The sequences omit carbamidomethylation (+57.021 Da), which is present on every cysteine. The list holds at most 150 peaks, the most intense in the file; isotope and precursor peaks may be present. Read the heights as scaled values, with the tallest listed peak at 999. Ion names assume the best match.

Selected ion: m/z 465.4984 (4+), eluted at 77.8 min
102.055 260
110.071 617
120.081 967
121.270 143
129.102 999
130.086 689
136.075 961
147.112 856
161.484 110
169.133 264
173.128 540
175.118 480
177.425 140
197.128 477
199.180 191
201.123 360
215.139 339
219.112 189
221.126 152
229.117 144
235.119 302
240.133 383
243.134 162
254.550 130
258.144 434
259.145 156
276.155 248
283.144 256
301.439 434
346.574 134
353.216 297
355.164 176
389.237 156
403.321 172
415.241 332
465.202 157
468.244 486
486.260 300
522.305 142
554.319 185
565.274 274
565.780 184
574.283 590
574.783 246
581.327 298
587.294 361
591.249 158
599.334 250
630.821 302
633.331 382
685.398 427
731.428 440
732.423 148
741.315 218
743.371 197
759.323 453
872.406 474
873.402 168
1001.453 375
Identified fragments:
y1 +K: 147.11
y2 +E: 276.16
y3 +L: 389.24
y9++: 574.28
y10++ +L: 630.82
b2 +EK: 258.14
b4 +LD: 486.26
b5 +I: 599.33
y1-H2O: 129.10
y1-NH3: 130.09
y5-H2O: 587.29
y9-H2O++: 565.27
b2-H2O: 240.13
b3-H2O: 353.22
b4-H2O: 468.24
b4-NH3++: 235.12
b5-H2O: 581.33
a1: 102.06
b2 13C: 259.15
y9-H2O++ 13C: 565.78
y9++ 13C: 574.78
Sequence: EKLDILEQERTDLEK - almost certain, 99%
Modifications: none
Molecular formula: C79H135N21O30
Cleavages seen: 7 of 14
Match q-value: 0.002
Source protein: Spectrin alpha chain, non-erythrocytic 1 (SPTAN1, A0A0B8RZ36)
Location: 1398-1412
Measured neutral mass: 1857.964 Da
Order not shown by the fragments: E1-K2, L3-D4, E7-D12

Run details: The sample was obtained from Sus scrofa domesticus. Digestion of the proteins employed trypsin. The instrument in this experiment was Q Exactive HF; ions were fragmented by HCD.